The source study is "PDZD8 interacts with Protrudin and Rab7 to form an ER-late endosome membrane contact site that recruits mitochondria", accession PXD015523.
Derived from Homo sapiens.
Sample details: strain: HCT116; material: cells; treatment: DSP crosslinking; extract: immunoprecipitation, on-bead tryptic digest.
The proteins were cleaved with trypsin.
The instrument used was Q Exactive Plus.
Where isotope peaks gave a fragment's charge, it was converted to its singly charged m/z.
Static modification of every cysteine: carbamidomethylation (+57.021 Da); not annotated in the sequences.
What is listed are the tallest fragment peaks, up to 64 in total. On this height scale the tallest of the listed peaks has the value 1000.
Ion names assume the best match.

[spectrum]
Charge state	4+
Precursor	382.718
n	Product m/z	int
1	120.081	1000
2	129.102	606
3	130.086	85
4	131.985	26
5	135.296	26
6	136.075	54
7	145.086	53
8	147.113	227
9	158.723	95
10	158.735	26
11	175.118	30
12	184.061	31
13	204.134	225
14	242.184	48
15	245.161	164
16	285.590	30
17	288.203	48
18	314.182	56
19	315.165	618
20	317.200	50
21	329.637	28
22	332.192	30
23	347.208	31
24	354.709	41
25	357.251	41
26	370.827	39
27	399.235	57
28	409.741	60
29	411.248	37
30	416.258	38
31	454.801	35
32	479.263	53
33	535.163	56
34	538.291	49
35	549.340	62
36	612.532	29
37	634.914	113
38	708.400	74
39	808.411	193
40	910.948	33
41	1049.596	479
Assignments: y1 +K (147.113); y2 +G (204.134); y3 +Q (332.192); y4 +F (479.263); b2 +LK (242.184); b6 (708.400); b6²⁺ (354.709); b7²⁺ +L (411.248); b9 +LD (1049.596); y1-H2O (129.102); y1-NH3 (130.086); y3-H2O (314.182); y3-NH3 (315.165); imm. F (120.081)
Best candidate: LKSELHLLDFQGK
ID confidence: 0.99
Chemical formula: C70H114N18O20
Calculated mass: 1526.8457 Da
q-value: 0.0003
Measured neutral mass: 1526.843 Da
Residues whose order the peaks leave open: L1-K2, S3-H6, L8-D9